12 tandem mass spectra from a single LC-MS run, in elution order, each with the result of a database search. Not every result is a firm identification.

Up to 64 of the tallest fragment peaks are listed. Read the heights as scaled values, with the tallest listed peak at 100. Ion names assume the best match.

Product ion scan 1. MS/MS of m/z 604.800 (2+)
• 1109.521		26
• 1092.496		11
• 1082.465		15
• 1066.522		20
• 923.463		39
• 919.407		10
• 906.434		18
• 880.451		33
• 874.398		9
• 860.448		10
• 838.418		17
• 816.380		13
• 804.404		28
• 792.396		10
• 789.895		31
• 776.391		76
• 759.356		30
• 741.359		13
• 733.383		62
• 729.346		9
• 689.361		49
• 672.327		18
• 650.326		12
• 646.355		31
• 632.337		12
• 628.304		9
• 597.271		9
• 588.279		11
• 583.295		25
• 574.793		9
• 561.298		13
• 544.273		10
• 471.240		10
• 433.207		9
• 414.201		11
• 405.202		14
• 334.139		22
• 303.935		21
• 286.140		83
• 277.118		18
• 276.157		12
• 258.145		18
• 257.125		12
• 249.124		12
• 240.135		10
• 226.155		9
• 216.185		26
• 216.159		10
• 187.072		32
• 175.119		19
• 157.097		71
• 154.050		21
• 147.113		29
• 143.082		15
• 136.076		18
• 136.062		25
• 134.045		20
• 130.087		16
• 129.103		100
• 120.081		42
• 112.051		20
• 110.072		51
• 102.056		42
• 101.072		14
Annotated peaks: 147.113 y(1); 276.157 y(2); 561.298 y(4); 632.337 y(5); 689.361 y(6); 776.391 y(7); 923.463 y(8); 1109.521 y(10); 157.097 b(2); 286.140 b(3); 433.207 b(4); 130.087 y(1)-NH3; 544.273 y(4)-NH3; 672.327 y(6)-NH3; 759.356 y(7)-NH3; 906.434 y(8)-NH3; 1092.496 y(10)-NH3; 129.103 a(2); 258.145 a(3); 187.072 int GE; 249.124 int EF-CO; 277.118 int EF; 334.139 int GEF; 102.056 E immonium; 120.081 F immonium
Best candidate: VGEFSGANK(+43.01)EK
Est. probability: 90%
Alternatives: n/a
Mods: carbamylation on K9
Matched intensity: 53%
Cleavages seen: 9 of 10

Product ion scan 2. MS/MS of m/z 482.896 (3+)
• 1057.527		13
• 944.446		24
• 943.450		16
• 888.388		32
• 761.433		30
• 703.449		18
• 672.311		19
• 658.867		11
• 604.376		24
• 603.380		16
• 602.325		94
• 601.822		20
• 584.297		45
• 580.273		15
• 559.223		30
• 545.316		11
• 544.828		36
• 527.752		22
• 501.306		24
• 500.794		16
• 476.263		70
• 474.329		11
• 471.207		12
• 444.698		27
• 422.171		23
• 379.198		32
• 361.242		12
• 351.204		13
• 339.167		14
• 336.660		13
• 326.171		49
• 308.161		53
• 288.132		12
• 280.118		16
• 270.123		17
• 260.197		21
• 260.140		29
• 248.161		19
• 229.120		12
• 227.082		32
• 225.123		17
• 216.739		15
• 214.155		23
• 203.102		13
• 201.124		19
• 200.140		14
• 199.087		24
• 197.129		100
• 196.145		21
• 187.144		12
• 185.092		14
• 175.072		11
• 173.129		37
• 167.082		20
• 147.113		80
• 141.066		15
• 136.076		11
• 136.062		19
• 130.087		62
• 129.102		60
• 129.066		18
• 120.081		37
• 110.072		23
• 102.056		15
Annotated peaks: 147.113 y(1); 422.171 y(3); 559.223 y(4); 280.118 y(4) 2+; 672.311 y(5); 336.660 y(5) 2+; 888.388 y(7); 444.698 y(7) 2+; 580.273 y(10) 2+; 141.066 b(2); 288.132 b(3); 129.102 y(1)-H2O; 130.087 y(1)-NH3; 270.123 b(3)-H2O; 260.140 a(3); 102.056 E immonium; 110.072 H immonium; 120.081 F immonium
Best candidate: GT(-18.01)FASLSELHC(+57.02)DK
Est. probability: 85%
Alternatives: none of these (15%)
Mods: dehydration on T2 and carbamidomethylation on C11
Matched intensity: 31%
Cleavages seen: 7 of 12

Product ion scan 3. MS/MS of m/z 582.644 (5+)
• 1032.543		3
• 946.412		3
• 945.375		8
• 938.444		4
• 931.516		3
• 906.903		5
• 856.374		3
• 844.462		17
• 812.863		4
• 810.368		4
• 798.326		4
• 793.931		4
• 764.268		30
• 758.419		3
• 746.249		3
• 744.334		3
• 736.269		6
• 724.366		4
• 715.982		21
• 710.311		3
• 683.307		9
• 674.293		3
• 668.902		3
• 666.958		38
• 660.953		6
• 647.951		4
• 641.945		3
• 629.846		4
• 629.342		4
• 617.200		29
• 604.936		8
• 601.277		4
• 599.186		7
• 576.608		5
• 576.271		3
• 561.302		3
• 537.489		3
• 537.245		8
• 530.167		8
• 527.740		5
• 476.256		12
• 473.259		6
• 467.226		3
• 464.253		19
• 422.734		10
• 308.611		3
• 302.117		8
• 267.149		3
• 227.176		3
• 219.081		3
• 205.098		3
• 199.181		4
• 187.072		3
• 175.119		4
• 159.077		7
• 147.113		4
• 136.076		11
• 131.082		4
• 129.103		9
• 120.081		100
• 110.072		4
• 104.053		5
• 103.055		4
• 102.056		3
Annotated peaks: 175.119 y(1); 467.226 y(3); 683.307 y(5); 798.326 y(6); 537.245 y(8) 2+; 744.334 y(11) 2+; 812.863 y(12) 2+; 856.374 y(13) 2+; 906.903 y(14) 2+; 604.936 y(14) 3+; 647.951 y(15) 3+; 666.958 y(16) 3+; 715.982 y(17) 3+; 530.167 b(4); 617.200 b(5); 764.268 b(6); 599.186 b(5)-H2O; 736.269 a(6); 159.077 int GE-CO; 187.072 int GE; 205.098 int FG; 102.056 E immonium; 110.072 H immonium; 120.081 F immonium; 136.076 Y immonium
Best candidate: C(+39.99)RDDSFFGETSHNYHKFDSEYER
Est. probability: 70%
Alternatives: none of these (30%)

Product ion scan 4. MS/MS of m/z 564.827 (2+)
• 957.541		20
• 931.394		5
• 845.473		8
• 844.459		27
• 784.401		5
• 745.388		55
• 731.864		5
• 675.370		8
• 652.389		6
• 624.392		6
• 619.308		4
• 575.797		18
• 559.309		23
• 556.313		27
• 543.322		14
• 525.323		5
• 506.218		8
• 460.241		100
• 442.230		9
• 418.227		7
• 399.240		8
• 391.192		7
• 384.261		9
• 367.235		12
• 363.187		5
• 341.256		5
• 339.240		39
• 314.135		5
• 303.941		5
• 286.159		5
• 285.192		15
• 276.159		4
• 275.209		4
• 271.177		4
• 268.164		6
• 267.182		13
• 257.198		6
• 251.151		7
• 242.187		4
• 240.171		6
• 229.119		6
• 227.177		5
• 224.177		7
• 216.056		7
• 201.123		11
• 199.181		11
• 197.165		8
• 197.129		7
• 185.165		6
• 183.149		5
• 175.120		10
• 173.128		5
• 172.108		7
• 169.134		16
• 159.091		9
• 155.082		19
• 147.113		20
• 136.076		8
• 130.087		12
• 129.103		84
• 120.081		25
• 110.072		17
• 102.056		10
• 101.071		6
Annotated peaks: 147.113 y(1); 276.159 y(2); 363.187 y(3); 460.241 y(4); 559.309 y(5); 745.388 y(6); 844.459 y(7); 957.541 y(8); 172.108 b(1); 285.192 b(2); 384.261 b(3); 129.103 y(1)-H2O; 130.087 y(1)-NH3; 442.230 y(4)-H2O; 267.182 b(2)-H2O; 268.164 b(2)-NH3; 367.235 b(3)-NH3; 257.198 a(2); 556.313 p-NH3 2+; 169.134 int VP-CO; 197.129 int VP; 314.135 int PSE; 399.240 int LVW; 102.056 E immonium; 159.091 W immonium
Best candidate: (+43.01)-KLVWVPSEK
Est. probability: 90%
Alternatives: n/a
Mods: carbamylation on the N-terminus
Matched intensity: 60%
Cleavages seen: 8 of 8

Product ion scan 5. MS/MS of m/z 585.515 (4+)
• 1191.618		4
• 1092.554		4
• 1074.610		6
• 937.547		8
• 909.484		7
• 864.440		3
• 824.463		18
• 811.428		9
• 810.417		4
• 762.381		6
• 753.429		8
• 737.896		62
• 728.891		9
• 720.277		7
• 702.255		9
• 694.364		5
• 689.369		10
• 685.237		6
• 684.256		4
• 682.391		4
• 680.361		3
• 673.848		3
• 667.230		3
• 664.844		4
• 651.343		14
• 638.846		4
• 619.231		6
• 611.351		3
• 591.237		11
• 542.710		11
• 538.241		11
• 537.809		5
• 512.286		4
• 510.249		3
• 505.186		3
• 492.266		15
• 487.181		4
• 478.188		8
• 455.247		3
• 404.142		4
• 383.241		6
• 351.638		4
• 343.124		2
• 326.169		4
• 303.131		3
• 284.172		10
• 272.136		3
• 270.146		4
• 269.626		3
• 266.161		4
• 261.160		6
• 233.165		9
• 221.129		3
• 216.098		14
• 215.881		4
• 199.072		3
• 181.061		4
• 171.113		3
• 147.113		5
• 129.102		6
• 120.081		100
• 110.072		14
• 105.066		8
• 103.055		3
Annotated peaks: 147.113 y(1); 272.136 b(2); 478.188 b(8) 2+; 542.710 b(9) 2+; 591.237 b(10) 2+; 129.102 y(1)-H2O; 762.381 y(6)-NH3; 110.072 H immonium; 120.081 F immonium
Best candidate: RN(+0.98)GHNEMDEPMFTQPLMYK
Est. probability: 65%
Alternatives: none of these (35%)

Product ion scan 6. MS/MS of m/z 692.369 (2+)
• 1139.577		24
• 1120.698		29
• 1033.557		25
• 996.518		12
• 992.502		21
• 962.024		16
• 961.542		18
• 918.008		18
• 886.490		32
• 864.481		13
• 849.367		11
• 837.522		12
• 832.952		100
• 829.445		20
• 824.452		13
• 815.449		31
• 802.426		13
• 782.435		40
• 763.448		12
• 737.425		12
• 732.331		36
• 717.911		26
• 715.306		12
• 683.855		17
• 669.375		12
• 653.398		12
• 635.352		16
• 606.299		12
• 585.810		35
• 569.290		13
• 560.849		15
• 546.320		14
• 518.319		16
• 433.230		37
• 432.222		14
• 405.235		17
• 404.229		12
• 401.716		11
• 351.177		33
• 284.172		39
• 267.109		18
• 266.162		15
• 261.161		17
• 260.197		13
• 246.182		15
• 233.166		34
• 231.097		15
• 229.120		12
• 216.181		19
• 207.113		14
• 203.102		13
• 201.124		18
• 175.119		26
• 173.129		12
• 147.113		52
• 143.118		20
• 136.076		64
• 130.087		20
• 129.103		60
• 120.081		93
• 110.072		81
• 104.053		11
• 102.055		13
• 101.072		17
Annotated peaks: 147.113 y(1); 246.182 y(2); 815.449 y(7); 886.490 y(8); 1033.557 y(9); 585.810 y(10) 2+; 351.177 b(3); 569.290 b(5); 129.103 y(1)-H2O; 130.087 y(1)-NH3; 683.855 p-NH3 2+; 102.055 E immonium; 110.072 H immonium; 120.081 F immonium
Best candidate: VNHFAPEELTVK
Est. probability: 99%
Alternatives: n/a
Mods: none
Matched intensity: 34%
Cleavages seen: 6 of 11

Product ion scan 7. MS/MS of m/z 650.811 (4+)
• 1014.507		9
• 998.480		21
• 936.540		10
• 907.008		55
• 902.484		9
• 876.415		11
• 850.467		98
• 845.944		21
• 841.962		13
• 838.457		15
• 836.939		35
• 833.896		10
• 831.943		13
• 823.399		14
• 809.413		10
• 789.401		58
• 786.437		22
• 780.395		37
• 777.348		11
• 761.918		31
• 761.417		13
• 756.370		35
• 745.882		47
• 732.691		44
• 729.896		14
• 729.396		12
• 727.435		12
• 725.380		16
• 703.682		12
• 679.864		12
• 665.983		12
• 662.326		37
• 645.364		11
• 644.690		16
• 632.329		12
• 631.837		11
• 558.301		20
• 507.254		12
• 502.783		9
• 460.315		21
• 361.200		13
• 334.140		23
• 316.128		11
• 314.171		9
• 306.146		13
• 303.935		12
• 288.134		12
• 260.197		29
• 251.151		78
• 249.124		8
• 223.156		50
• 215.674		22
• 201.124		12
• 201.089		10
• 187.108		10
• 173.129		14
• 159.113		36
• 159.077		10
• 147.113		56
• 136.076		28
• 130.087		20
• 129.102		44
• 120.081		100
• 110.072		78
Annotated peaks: 662.326 y(5); 777.348 y(6); 876.415 y(7); 159.077 b(2); 306.146 b(3); 288.134 b(3)-H2O; 110.072 H immonium; 120.081 F immonium
Best candidate: GTFASLSELHC(+57.02)DRLHVDPENFR
Est. probability: 35%
Alternatives: GTFANLSELHC(+57.02)DKLHVDPENFR picked at isotope +1 (10%); none of these (55%)
Different peptides fit this precursor.

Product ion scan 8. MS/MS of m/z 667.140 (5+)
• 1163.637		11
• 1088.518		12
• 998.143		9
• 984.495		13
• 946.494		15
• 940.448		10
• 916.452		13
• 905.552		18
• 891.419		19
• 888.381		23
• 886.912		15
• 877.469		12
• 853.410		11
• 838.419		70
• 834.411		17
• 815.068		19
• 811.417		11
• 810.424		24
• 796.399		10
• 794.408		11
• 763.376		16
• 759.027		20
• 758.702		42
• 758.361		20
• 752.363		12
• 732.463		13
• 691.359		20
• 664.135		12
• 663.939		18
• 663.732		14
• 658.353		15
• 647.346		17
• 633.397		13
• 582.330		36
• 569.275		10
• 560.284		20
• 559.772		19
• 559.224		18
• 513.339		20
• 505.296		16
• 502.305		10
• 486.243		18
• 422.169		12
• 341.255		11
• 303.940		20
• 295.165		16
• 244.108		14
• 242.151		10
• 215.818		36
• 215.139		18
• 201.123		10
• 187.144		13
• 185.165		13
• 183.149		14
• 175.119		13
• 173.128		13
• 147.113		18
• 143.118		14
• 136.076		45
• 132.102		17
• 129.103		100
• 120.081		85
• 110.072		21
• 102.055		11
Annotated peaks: 147.113 y(1); 422.169 y(3); 559.224 y(4); 888.381 y(7); 1088.518 y(9); 758.361 y(20) 3+; 815.068 y(22) 3+; 853.410 y(23) 3+; 891.419 y(24) 3+; 940.448 y(25) 3+; 341.255 b(3); 513.339 b(5); 946.494 b(9); 129.103 y(1)-H2O; 663.732 p-NH3 5+; 102.055 E immonium; 110.072 H immonium; 120.081 F immonium; 758.702 y(20) 3+ M+1
Best candidate: KVITAFNDGLN(+0.98)HLDSLKGTFASLSELHC(+57.02)DK
Est. probability: 50%
Alternatives: KVITAFNDGLNHLDSLKGTFASLSELHC(+57.02)DK picked at isotope +1 (20%); KVITAFN(+0.98)DGLNHLDSLKGTFASLSELHC(+57.02)DK (5%); none of these (25%)

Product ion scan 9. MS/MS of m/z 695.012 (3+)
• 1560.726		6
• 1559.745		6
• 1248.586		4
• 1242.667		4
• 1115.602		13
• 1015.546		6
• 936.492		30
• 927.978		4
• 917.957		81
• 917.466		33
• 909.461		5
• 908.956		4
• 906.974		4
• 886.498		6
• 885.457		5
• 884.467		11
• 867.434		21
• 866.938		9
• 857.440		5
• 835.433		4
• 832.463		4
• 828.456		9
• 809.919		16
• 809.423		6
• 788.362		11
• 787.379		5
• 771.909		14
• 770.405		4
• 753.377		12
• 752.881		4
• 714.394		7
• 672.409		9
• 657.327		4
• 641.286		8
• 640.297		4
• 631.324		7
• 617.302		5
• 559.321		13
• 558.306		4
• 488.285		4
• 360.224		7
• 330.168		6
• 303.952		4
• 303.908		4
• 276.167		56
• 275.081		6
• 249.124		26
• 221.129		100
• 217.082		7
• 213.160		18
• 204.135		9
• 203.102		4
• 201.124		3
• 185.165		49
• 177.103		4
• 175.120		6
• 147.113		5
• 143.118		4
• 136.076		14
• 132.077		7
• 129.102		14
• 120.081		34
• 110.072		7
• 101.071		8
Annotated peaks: 175.120 y(1); 276.167 y(2); 641.286 y(5); 788.362 y(6); 1248.586 y(10); 753.377 y(12) 2+; 809.919 y(13) 2+; 867.434 y(14) 2+; 917.957 y(15) 2+; 249.124 b(2); 835.433 b(7); 908.956 y(15)-H2O 2+; 221.129 a(2); 201.124 int SI; 217.082 int TD; 330.168 int TDL; 120.081 F immonium; 136.076 Y immonium; 909.461 y(15)-H2O 2+ M+1
Best candidate: TFTDLTRPYSIFSYN(+0.98)TR
Est. probability: 98%
Alternatives: n/a
Mods: deamidation on N15
Matched intensity: 51%
Cleavages seen: 9 of 16

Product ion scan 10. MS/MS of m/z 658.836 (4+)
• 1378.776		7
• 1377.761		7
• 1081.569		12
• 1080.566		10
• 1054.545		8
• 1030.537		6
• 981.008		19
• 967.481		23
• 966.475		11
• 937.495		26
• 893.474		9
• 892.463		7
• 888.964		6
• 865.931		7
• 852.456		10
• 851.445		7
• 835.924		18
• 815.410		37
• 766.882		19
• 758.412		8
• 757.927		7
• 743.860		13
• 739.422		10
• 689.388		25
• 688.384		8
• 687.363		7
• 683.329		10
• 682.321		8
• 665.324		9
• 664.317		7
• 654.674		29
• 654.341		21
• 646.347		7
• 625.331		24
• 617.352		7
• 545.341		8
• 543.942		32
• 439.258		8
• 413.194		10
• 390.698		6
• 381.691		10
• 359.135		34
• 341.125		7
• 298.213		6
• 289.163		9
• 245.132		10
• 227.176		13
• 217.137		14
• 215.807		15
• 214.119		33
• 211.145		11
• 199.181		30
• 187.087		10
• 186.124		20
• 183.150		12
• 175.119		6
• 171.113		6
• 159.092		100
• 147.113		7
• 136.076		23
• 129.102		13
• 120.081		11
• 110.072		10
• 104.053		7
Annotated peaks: 175.119 y(1); 545.341 y(5); 739.422 y(7); 1054.545 y(9); 1377.761 y(12); 689.388 y(12) 2+; 888.964 y(15) 2+; 937.495 y(16) 2+; 625.331 y(16) 3+; 981.008 y(17) 2+; 654.341 y(17) 3+; 1030.537 y(18) 2+; 687.363 y(18) 3+; 359.135 b(3); 851.445 y(8)-NH3; 341.125 b(3)-H2O; 110.072 H immonium; 120.081 F immonium; 159.092 W immonium; 654.674 y(17) 3+ M+1; 852.456 y(8)-NH3 M+1; 1378.776 y(12) M+1
Best candidate: DGWVNVSPFDHPLIWEGHASLVR picked at isotope +1
Est. probability: 98%
Alternatives: n/a
Mods: none
Matched intensity: 42%
Cleavages seen: 10 of 22

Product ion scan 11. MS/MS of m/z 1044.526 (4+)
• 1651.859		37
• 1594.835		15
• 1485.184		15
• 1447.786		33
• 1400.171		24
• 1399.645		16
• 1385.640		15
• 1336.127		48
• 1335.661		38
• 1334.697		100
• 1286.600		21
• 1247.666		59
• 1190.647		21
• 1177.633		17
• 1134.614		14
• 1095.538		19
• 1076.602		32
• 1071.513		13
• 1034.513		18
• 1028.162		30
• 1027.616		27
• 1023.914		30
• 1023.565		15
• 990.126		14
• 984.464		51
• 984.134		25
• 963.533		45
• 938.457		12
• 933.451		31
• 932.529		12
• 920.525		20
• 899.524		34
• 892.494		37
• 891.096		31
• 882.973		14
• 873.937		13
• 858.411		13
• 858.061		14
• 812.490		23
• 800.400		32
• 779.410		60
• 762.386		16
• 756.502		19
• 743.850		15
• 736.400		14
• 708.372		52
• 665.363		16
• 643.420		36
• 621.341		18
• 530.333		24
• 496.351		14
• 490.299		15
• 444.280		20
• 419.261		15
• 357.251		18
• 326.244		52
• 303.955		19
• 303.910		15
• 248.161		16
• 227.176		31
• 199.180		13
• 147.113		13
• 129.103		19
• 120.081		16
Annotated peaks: 147.113 y(1); 248.161 y(2); 419.261 y(3); 490.299 y(4); 621.341 y(5); 708.372 y(6); 779.410 y(7); 892.494 y(8); 963.533 y(9); 1076.602 y(10); 743.850 b(13) 2+; 800.400 b(14) 2+; 873.937 b(15) 2+; 938.457 b(16) 2+; 1399.645 b(24) 2+; 933.451 b(24) 3+; 1071.513 b(28) 3+; 129.103 y(1)-H2O; 762.386 y(7)-NH3; 1485.184 b(26)-NH3 2+; 120.081 F immonium
Best candidate: YGVKPHDIFEANDLFENTNHTQVQSTLLALASMAK(+43.01)TK
Est. probability: 40%
Alternatives: none of these (60%)

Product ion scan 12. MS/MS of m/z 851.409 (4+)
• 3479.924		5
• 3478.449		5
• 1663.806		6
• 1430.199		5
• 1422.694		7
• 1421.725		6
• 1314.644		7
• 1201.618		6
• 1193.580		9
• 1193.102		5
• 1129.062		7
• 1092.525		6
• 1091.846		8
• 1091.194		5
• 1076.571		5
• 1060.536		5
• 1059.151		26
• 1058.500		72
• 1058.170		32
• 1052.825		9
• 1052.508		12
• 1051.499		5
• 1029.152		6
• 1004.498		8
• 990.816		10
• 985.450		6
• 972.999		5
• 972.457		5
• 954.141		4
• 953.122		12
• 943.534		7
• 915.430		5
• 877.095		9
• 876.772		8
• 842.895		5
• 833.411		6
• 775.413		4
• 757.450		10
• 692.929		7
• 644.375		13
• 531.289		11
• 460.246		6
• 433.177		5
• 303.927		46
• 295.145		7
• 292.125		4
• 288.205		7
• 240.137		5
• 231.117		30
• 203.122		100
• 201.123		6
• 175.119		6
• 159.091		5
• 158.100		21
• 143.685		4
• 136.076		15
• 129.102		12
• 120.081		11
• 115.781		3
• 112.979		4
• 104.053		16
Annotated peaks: 175.119 y(1); 288.205 y(2); 531.289 y(4); 644.375 y(5); 757.450 y(6); 943.534 y(7); 1201.618 y(9); 1421.725 y(11); 775.413 y(12) 2+; 1060.536 y(17) 2+; 1129.062 y(18) 2+; 1193.102 y(19) 2+; 1314.644 y(21) 2+; 876.772 y(21) 3+; 953.122 y(23) 3+; 990.816 y(24) 3+; 1029.152 y(25) 3+; 1058.170 y(26) 3+; 1091.194 y(27) 3+; 231.117 b(2); 433.177 b(4); 203.122 a(2); 104.053 M immonium; 136.076 Y immonium; 159.091 W immonium; 1058.500 y(26) 3+ M+1
Best candidate: MVSDINN(+0.98)GWQHLEQAEKGYEEWLLNEIR
Est. probability: 75%
Alternatives: MVSDIN(+0.98)NGWQHLEQAEKGYEEWLLNEIR (15%); MVSDINNGWQHLEQAEKGYEEWLLNEIR picked at isotope +1 (5%)

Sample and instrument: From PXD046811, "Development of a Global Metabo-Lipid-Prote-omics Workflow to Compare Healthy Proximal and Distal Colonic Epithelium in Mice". The biological source of the sample is Mus musculus. Sample conditions: genotype: wild type; health: healthy. Cleaved with trypsin. Acquisition details: instrument Q Exactive HF-X, fragmentation HCD.